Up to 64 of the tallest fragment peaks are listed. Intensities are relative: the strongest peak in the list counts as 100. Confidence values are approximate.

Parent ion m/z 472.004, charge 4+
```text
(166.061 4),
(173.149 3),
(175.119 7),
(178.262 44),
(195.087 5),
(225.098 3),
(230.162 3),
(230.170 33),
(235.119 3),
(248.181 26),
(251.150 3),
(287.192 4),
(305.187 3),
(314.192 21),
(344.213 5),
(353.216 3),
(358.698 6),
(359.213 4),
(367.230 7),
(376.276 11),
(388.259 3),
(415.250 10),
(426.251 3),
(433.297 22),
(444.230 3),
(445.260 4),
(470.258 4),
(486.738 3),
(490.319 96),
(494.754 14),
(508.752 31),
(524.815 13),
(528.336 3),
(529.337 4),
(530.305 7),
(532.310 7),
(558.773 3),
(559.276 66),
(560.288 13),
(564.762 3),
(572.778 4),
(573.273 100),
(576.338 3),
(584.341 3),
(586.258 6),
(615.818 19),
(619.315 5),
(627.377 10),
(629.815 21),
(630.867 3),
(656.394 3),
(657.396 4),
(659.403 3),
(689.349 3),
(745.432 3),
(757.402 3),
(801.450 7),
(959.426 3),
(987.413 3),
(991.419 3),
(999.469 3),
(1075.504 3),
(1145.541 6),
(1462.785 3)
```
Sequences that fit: {"(+229.16)-NTDRNGEELHGGK(+229.16)": "99%"}
Theoretical neutral mass: 1883.9855 Da
Bond coverage: 11 of 12
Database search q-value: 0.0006
Precursor neutral mass: 1883.987 Da
Residues the ladder does not order: N5-G6
Explained peaks: {"int HG": 195.087, "cleaved tag": 230.170, "int LH": 251.150, "y(4) 2+": 314.192, "b(1)": 344.213, "b(4) 2+": 358.698, "y(1)": 376.276, "y(6)-H2O 2+": 426.251, "y(2)": 433.297, "b(6) 2+": 444.230, "b(2)": 445.260, "y(3)": 490.319, "b(7) 2+": 508.752, "b(3)": 560.288, "b(8)-NH3 2+": 564.762, "b(8) 2+": 573.273, "y(4)": 627.377, "b(9) 2+": 629.815, "b(7)-NH3": 999.469, "b(8)": 1145.541}

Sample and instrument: Origin (species): Cricetulus griseus. Recorded for this sample: tmt channels: CHO-K1-IgG cells, CHL-YN-IgG cells, lung tissue (triplicates); fraction: 23. Peptides were generated by digestion with trypsin. Acquired on Orbitrap Fusion Lumos with HCD.